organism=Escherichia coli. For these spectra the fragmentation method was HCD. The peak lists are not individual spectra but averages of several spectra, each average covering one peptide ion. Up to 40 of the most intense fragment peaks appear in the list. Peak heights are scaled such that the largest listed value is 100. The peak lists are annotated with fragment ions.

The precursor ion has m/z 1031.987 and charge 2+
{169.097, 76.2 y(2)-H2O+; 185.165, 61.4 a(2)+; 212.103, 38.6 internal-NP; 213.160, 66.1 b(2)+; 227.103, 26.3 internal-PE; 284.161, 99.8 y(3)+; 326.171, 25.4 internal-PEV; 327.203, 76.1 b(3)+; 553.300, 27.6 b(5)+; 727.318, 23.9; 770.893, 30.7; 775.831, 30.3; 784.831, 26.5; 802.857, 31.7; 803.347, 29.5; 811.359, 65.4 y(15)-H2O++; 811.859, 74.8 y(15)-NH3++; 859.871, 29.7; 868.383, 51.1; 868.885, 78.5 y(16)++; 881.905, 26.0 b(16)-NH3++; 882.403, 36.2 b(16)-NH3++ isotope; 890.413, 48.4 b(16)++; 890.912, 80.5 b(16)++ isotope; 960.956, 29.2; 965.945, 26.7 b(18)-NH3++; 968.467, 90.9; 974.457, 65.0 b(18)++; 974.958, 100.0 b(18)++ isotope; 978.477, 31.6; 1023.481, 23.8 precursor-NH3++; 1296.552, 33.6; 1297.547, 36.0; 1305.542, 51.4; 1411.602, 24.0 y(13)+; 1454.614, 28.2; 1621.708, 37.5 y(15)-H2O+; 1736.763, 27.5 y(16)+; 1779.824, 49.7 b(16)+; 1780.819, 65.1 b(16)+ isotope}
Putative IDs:
1. IVNPEVTDKNHDESSNPAP	strong, 90%
Formula: C86H135N25O34
Bond coverage: 6 of 18
Order taken from the database: I1-V2, P4-E5, T7-N16, P17-A18